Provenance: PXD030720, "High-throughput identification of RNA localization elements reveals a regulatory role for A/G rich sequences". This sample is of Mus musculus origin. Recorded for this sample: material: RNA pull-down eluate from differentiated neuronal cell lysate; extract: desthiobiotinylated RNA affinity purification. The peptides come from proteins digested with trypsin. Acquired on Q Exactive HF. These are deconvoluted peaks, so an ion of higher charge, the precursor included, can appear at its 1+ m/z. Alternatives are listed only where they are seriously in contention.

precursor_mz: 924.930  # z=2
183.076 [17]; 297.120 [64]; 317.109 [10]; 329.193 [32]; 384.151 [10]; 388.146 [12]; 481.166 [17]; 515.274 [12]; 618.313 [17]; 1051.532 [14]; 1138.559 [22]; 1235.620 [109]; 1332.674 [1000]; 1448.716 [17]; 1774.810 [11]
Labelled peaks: 329.193 y3 +GPR, 515.274 y4 +W, 1051.532 y8, 1138.559 y9 +S, 1235.620 y10 +P, 618.313 y10^2+, 1332.674 y11 +P, 183.076 b2-H2O, 297.120 b3-H2O, 384.151 b4-H2O, 317.109 internal-NSD, 388.146 internal-ANSD
Peptide candidates:
1. EANSDPPSFEFLWGPR | probable, 90%
Molecular formula: C85H117N21O26; Calculated mass: 1847.8479 Da; Explained intensity: 97%; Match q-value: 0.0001; Protein: Melanoma-associated antigen B4 (Mageb4, A2A9R3); Residues: 263-278; Neutral mass: 1847.845 Da; Residues whose order the peaks leave open: E1-D5, F9-L12, G14-R16